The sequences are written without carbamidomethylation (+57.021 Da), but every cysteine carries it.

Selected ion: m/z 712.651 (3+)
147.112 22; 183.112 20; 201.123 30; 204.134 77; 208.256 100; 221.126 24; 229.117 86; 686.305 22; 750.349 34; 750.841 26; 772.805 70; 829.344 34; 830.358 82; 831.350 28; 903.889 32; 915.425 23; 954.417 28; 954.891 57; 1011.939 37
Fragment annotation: 229.117 b2, 830.358 y15++, 204.134 y2, 1011.939 y18++, 750.349 y14++, 903.889 y16++, 201.123 a2, 954.417 y17++, 147.112 y1
Putative peptide: LDTFCGSPPYAAPELFQGK with a calcium ion in place of two protons (+37.947 Da); the site is not settled, 0.40

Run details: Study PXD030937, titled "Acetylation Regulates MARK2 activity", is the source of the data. Source species: Homo sapiens. Recorded for this sample: strain: 293A; material: immunopurified MARK2 gel band from transfected cells; genotype: MARK2-K82R (kinase inactive) overexpression. For digestion, trypsin was used. Fragmentation by HCD; spectra measured on Q Exactive HF.